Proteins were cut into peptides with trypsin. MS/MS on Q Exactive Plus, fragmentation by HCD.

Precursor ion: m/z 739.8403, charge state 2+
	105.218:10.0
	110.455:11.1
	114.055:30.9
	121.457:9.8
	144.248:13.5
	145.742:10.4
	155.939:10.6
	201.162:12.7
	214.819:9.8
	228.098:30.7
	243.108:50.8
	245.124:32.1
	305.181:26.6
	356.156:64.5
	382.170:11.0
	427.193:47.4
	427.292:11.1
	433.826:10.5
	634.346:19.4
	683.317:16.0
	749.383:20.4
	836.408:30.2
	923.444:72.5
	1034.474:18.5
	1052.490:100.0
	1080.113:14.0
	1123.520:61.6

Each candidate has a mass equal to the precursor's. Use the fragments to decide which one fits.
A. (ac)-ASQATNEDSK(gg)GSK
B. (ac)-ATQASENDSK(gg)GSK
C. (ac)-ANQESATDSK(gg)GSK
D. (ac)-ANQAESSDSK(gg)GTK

Which one? D, (ac)-ANQAESSDSK(gg)GTK.

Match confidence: 0.98
Ion assignments: b1 (114.06), b2 (228.10), int NQ (243.11), y3 (305.18), b3 (356.16), b4 (427.19), y5 (634.35), y12^2 (683.32), y6 (749.38), y7 (836.41), y8 (923.44), y9-H2O (1034.47), y9 (1052.49), y10 (1123.52)